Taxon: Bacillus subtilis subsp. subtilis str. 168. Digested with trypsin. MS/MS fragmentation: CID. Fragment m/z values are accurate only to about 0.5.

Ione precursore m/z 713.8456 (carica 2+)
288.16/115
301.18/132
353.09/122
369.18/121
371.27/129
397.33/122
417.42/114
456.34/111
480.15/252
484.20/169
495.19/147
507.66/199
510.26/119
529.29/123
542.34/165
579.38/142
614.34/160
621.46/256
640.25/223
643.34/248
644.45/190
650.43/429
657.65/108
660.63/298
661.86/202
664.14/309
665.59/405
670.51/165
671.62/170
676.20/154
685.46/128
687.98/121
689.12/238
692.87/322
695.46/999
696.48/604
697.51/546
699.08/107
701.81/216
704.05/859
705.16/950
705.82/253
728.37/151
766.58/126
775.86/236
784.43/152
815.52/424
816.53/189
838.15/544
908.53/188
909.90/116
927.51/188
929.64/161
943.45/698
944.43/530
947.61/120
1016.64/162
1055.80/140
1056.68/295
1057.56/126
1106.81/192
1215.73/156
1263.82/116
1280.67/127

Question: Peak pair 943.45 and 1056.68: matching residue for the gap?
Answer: The gap equals 113.23 and corresponds to leucine or isoleucine (L/I), which has a residue mass of 113.08.

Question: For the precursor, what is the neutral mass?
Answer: Applying (m/z − 1.00728) × 2 yields 1425.677 Da.

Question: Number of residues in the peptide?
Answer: 13 amino acid residues.

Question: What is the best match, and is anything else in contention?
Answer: GEALIQTAYGEM[Oxidation]K
Conf.: firm, 99%

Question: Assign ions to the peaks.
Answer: y4 480.15, y5 643.34, y7 815.52, y8 943.45, y9 1056.68, b4 371.27, b5 484.20, b8 784.43, b9 947.61, b12 1280.67, b4-H2O 353.09, b7-H2O 695.46, b8-H2O 766.58, b9-H2O 929.64, a5 456.34, y12 2+ or a7 685.46, p-H2O 2+ 705.16, y7 M+1 816.53, y8 M+1 944.43, y9 M+1 1057.56

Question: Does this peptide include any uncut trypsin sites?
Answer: None were missed.